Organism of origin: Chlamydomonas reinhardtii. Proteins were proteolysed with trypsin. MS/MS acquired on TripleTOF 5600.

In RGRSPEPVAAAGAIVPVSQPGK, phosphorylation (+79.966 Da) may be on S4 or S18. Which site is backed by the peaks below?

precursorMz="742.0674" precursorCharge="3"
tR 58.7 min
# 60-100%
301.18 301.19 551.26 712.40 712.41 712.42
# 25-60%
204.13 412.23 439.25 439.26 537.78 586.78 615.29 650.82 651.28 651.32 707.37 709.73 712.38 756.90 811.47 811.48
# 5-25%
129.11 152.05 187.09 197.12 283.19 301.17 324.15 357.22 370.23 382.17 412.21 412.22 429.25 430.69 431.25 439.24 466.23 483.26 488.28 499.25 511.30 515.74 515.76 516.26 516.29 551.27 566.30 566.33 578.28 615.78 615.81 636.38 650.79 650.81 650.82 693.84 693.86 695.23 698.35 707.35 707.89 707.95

The assignment to S4 agrees with b10^2 at 551.26, b11^2 at 586.78 and y7 at 712.40, while the assignment to S18 does not. S4 carries the modification: RGRS[+79.9663]PEPVAAAGAIVPVSQPGK.

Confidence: 99%
Ion assignments: [(204.13, "y2"), (301.18, "y3"), (324.15, "internal PEP"), (370.23, "b3"), (382.17, "b6^2"), (412.22, "y4-NH3"), (429.25, "y4"), (430.69, "b7^2"), (431.25, "b8-H3PO4^2"), (439.25, "b4-H3PO4"), (499.25, "y5-NH3"), (515.74, "b9^2"), (551.26, "b10^2"), (566.30, "b12-H3PO4^2"), (586.78, "b11^2"), (615.29, "b12^2"), (650.81, "b13^2"), (698.35, "b14-H2O^2"), (707.35, "b14^2"), (707.89, "b15-H3PO4^2"), (712.40, "y7"), (756.90, "b15^2"), (811.47, "y8")]